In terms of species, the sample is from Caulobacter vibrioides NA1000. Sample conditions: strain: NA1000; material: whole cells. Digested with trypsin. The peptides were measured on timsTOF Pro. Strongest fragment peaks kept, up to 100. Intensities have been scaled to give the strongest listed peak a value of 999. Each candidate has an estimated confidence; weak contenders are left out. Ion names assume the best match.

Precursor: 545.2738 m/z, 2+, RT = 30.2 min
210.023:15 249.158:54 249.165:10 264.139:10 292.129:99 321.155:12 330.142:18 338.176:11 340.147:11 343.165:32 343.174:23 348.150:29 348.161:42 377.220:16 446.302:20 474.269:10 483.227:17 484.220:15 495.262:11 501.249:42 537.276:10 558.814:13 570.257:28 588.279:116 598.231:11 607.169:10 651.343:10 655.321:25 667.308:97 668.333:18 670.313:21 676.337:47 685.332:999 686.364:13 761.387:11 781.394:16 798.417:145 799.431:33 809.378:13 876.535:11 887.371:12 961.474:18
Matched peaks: a3 = 264.139, b3 = 292.129, y2-NH3 = 321.155, y2 = 338.176, y5++ = 343.165, y3-NH3 = 484.220, y3 = 501.249, y4-H2O = 570.257, y4 = 588.279, y5-H2O = 667.308, y5 = 685.332, y6-NH3 = 781.394, y6 = 798.417, y7 = 961.474
Proposed peptide: GAYLPSYYR, 99%
Mods: none
Elemental formula: C52H72N12O14
Explained intensity: 75%
Backbone bonds with an ion: 6 of 8
Protein's organism: Caulobacter vibrioides
Measured neutral mass: 1088.533 Da